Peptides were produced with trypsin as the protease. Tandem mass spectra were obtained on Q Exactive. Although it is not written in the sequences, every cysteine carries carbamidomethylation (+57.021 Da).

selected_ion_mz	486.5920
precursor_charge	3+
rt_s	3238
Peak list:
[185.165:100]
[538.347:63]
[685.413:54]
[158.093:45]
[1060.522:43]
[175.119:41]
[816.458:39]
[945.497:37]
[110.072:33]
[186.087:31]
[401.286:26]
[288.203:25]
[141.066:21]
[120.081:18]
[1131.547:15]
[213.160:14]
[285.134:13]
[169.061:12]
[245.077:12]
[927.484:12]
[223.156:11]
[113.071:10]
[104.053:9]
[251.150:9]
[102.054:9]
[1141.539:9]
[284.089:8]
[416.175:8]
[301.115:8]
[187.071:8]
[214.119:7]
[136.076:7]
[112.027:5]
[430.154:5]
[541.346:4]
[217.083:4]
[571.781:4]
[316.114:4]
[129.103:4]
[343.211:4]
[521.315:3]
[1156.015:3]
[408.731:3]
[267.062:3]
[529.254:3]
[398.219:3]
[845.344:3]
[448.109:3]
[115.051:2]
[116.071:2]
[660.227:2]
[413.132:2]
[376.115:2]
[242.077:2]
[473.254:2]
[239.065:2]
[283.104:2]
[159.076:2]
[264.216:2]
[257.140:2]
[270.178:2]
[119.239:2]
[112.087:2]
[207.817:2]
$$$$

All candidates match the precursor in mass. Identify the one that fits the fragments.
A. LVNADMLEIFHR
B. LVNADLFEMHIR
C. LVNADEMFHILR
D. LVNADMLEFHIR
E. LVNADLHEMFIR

Chosen: C (LVNADEMFHILR).

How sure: 99%
Annotated peaks:
- 185.165: a2
- 538.347: y4
- 685.413: y5
- 158.093: y1-NH3
- 1060.522: y8
- 175.119: y1
- 816.458: y6
- 945.497: y7
- 110.072: immonium H
- 186.087: int. NA
- 401.286: y3
- 288.203: y2
- 120.081: immonium F
- 213.160: b2
- 285.134: int. FH
- 245.077: int. DE
- 927.484: y7-H2O
- 223.156: int. HI-CO
- 104.053: immonium M
- 251.150: int. HI
- 102.054: immonium E
- 416.175: int. MFH
- 301.115: int. NAD
- 187.071: int. AD
- 214.119: int. VN
- 430.154: int. NADE
- 217.083: int. DE-CO
- 316.114: int. ADE
- 343.211: y5++
- 521.315: y4-NH3
- 408.731: y6++
- 398.219: int. FHI
- 376.115: int. DEM
- 473.254: y7++
- 159.076: int. AD-CO
- 257.140: int. FH-CO
- 112.087: immonium R-NH3